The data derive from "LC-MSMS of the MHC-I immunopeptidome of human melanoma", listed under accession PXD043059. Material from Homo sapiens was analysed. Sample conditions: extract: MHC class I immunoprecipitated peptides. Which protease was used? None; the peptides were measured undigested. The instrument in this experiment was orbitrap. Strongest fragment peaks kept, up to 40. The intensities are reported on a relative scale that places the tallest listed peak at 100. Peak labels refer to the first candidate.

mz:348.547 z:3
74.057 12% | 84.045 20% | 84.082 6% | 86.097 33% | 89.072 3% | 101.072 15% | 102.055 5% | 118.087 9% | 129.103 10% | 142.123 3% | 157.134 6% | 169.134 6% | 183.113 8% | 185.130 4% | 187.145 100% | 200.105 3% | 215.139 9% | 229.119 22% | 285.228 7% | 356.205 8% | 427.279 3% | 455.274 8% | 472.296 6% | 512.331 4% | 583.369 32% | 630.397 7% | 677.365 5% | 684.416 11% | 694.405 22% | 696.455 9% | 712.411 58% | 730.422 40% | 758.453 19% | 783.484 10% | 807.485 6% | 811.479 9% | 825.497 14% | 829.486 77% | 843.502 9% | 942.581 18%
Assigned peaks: imm E-H2O at 84.045, imm K-NH3 at 84.082, imm L/I at 86.097, imm Q at 101.072, imm E at 102.055, y1 at 118.087, int LA-CO at 157.134, int LA at 185.130, a2 at 187.145, int AQ at 200.105, b2 at 215.139, y2-H2O at 229.119, int AQR at 356.205, int AQRV at 455.274, int QRVK at 512.331, y5 at 630.397, y6 at 758.453, y7-H2O at 811.479, y7 at 829.486, y8 at 942.581
Top hit: TLAQRVKEV
Match confidence: 0.99
Close rivals: none
Mods: none
Molecular formula: C45H82N14O14
Matched intensity: 58%
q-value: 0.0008
From protein: Lipid droplet-regulating VLDL assembly factor AUP1 (AUP1, Q9Y679)
Location: 299-307
Species: Homo sapiens
Residues the ladder does not order: R5-E8